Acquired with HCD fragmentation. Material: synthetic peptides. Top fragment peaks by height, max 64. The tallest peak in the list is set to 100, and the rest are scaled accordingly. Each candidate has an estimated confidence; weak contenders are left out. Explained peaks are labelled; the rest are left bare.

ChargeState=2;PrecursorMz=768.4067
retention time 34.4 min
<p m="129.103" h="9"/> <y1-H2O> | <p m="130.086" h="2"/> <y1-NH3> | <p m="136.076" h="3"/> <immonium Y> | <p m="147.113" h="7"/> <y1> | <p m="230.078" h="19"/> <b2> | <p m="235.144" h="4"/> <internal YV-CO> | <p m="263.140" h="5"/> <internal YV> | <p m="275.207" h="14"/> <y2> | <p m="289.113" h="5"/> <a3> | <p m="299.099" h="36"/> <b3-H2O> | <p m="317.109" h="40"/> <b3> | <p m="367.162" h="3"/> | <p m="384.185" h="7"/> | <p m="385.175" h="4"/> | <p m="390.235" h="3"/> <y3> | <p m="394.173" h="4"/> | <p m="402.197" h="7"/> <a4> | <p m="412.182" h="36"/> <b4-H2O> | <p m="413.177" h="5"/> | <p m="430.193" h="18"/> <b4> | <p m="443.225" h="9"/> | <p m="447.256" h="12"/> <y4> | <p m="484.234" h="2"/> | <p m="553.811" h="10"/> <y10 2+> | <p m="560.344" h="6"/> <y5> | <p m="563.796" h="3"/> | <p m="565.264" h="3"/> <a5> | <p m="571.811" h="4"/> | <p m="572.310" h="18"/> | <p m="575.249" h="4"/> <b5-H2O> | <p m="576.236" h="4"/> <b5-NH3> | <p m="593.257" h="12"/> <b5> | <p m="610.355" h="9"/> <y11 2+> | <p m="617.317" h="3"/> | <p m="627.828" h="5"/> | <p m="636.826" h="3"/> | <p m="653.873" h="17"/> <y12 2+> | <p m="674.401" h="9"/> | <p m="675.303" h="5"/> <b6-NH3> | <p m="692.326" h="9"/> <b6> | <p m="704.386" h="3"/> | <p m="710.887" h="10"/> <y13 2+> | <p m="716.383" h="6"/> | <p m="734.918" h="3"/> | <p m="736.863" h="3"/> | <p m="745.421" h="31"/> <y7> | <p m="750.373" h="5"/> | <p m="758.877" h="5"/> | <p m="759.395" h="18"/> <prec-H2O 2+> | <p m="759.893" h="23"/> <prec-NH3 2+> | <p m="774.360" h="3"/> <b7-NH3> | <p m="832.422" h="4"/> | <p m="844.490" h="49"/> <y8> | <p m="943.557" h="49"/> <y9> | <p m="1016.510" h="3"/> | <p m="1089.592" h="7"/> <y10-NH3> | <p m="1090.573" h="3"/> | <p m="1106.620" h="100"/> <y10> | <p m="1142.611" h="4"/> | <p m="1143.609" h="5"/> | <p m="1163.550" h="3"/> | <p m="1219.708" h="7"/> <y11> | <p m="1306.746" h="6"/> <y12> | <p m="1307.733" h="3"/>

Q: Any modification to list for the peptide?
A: No.

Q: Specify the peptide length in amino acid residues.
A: A total of 14 residues.

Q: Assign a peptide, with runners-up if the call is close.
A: DNSIYVVANIGDKK (confidence 99%)